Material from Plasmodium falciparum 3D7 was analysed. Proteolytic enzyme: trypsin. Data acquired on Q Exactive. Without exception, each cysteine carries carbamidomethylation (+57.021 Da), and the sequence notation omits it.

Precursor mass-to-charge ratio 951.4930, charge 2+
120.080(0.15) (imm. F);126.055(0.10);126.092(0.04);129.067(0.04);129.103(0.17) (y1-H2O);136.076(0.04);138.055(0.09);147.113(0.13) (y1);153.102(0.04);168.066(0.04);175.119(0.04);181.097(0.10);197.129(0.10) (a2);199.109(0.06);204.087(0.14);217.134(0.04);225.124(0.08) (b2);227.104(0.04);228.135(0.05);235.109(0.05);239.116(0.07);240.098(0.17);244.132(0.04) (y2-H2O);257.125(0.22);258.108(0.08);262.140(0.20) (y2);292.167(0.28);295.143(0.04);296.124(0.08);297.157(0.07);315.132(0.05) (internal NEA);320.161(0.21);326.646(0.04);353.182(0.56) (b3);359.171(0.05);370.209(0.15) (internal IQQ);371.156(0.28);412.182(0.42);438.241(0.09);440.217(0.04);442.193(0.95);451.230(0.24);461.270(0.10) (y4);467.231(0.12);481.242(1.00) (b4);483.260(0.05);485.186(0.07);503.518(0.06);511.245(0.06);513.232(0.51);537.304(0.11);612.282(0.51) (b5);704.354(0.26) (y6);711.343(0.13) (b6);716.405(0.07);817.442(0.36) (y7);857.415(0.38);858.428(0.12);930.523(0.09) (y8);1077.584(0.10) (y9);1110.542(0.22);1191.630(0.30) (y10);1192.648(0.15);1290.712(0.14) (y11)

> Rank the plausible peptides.
#1 [Gln->pyro-Glu]-QIQQMVNFILNEAKDK - 0.99